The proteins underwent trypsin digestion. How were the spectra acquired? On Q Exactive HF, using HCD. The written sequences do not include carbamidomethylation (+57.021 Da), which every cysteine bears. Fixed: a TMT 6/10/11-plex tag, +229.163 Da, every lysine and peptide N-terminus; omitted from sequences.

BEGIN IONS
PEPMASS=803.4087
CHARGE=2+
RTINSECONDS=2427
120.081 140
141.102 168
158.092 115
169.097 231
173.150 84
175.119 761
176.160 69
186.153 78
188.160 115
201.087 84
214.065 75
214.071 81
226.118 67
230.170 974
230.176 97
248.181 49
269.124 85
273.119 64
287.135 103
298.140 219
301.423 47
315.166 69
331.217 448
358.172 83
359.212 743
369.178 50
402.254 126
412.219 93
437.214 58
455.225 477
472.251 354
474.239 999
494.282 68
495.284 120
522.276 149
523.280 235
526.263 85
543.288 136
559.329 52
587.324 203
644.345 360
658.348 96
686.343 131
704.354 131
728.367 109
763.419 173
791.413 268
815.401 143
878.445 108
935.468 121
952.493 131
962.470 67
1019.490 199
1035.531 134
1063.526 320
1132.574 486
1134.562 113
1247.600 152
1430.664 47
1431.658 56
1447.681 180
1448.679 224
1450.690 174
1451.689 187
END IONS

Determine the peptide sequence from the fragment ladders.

Since the precursor at m/z 803.4087 has charge 2+, its neutral mass is 1604.803 Da.

The y series is read from the C-terminus and starts from water plus a proton (19.018):
y1 175.119: +156.101 = R
y(n) 472.251: +297.132 = unidentified residues
y(n) 543.288: +71.037 = A
y(n) 728.367: +185.079 = a gap that could be A + N, or G + Q
y(n) 815.401: +87.034 = S
y(n) 962.470: +147.069 = F
y(n) 1019.490: +57.020 = G
y(n) 1132.574: +113.084 = L/I
y(n) 1247.600: +115.026 = D
Last y ion to whole peptide (MH+): 358.21 = E with the terminal +229.16

b ladder, starting at 1.007 for a proton, read from the N-terminus:
b1 359.212: +358.205 = E with the terminal +229.16
b2 474.239: +115.027 = D
b3 587.324: +113.085 = L/I
b4 644.345: +57.021 = G
b5 791.413: +147.068 = F
b6 878.445: +87.032 = S
b7 935.468: +57.023 = G
b8 1063.526: +128.058 = Q
b9 1134.562: +71.036 = A

Result: EDLGFSGQA{297.132}R, incomplete where a mass is shown. Each L may be isoleucine.

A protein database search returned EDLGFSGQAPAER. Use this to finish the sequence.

297.132: PAE, 297.132 by calculation
The whole peptide comes to 1604.800 Da, against 1604.803 measured.

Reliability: 99%
Peak annotations: 474.239 [b2]; 230.170 [intact tag]; 175.119 [y1]; 359.212 [b1]; 1132.574 [y11]; 455.225 [y4-NH3]; 331.217 [a1]; 644.345 [b4]; 472.251 [y4]; 1063.526 [b8]; 791.413 [b5]; 169.097 [int. AP]; 298.140 [int. PAE]; 587.324 [b3]; 1019.490 [y10]; 763.419 [a5]; 141.102 [int. AP-CO]; 1247.600 [y12]; 815.401 [y8]; 120.081 [imm F]; 543.288 [y5]; 1035.531 [a8]; 935.468 [b7]; 158.092 [y1-NH3]; 1134.562 [b9]; 728.367 [y7]; 878.445 [b6]; 287.135 [y2-NH3]; 526.263 [y5-NH3]; 201.087 [int. AE]; 358.172 [y3-NH3]; 962.470 [y9]; 273.119 [int. SGQ]; 559.329 [a3]; 369.178 [int. APAE]